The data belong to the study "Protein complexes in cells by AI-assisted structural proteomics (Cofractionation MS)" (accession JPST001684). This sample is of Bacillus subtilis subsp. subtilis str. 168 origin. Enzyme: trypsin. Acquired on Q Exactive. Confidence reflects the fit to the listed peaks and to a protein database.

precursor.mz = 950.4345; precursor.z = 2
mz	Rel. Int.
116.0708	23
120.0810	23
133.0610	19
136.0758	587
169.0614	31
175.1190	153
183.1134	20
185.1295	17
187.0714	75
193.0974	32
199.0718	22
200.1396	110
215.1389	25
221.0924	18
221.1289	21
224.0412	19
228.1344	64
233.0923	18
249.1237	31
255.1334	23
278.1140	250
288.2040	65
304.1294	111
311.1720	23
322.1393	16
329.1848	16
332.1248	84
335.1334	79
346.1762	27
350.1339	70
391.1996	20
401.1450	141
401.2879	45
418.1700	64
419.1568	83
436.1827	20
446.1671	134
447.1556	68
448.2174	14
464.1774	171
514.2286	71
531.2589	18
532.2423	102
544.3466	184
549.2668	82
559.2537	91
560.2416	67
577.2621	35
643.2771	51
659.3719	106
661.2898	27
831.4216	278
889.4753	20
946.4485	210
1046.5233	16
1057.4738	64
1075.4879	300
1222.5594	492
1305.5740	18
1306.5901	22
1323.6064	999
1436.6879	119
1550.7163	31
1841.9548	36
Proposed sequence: EGYNITFEDGDDE[+14.0157]ILR
Reliability: probable
Alternative assignments: n/a
Modified residues: methylation on E13 | Calculated mass: 1898.8534 Da | Mass error: +0.5 ppm | Explained intensity: 84% | Backbone bonds with an ion: 13 of 15 | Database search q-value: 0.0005 | Protein's organism: Bacillus subtilis | Measured neutral mass: 1898.854 Da
Identified fragments: 175.1190 y(1) +R, 288.2040 y(2) +L, 401.2879 y(3) +I, 544.3466 y(4) +E[+14.0157], 659.3719 y(5) +D, 831.4216 y(7) +GD, 946.4485 y(8) +D, 1075.4879 y(9) +E, 1222.5594 y(10) +F, 1323.6064 y(11) +T, 1436.6879 y(12) +I, 187.0714 b(2) +EG, 350.1339 b(3) +Y, 464.1774 b(4) +N, 577.2621 b(5) +I, 1057.4738 y(9)-H2O, 1306.5901 y(11)-NH3, 169.0614 b(2)-H2O, 332.1248 b(3)-H2O, 446.1671 b(4)-H2O, 447.1556 b(4)-NH3, 559.2537 b(5)-H2O, 661.2898 b(6)-NH3, 322.1393 a(3), 436.1827 a(4), 549.2668 a(5), 193.0974 int. GY-CO, 200.1396 int. NI-CO, 215.1389 int. IT, 221.0924 int. GY, 221.1289 int. TF-CO, 228.1344 int. NI, 249.1237 int. TF, 278.1140 int. YN, 311.1720 int. NIT-H2O, 329.1848 int. NIT, 335.1334 int. GYN, 391.1996 int. YNI, 448.2174 int. GYNI, 120.0810 imm. F, 136.0758 imm. Y